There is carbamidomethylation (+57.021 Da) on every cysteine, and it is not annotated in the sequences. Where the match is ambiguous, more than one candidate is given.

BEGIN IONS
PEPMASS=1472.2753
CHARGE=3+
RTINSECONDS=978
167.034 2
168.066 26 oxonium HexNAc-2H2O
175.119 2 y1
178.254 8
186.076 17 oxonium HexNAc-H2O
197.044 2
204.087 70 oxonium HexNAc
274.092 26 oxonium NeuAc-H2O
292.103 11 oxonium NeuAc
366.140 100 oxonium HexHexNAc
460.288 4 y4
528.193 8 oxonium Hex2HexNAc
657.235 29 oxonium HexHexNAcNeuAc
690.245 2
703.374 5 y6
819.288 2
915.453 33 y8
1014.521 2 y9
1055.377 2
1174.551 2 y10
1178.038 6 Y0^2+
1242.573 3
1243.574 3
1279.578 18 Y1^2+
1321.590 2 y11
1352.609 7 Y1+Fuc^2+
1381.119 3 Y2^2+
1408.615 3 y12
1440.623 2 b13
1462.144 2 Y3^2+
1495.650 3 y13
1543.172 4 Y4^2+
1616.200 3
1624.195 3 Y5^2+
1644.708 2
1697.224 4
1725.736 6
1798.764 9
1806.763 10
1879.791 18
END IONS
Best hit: GLTFQQN(HexNAc4Hex5Fuc1NeuAc1)ASSM(ox)CVPDQDTAIR (confidence 90%)
Modified residues: an N-glycan of composition HexNAc4Hex5Fuc1NeuAc1 on N7 and oxidation on M11
Theoretical neutral mass: 4413.7980 Da
Intensity explained: 84%
Bond coverage: 9 of 20
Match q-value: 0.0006
Observed mass: 4413.804 Da
Order not fixed by the main ion series: G1-A8, P14-D15, Q16-D17, T18-I20

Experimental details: Sample: Homo sapiens. Experimental condition: material: blood plasma IgG; clinical group: healthy control. Cleaved with trypsin. The spectra come from Orbitrap Fusion Lumos, and fragmentation was by HCD.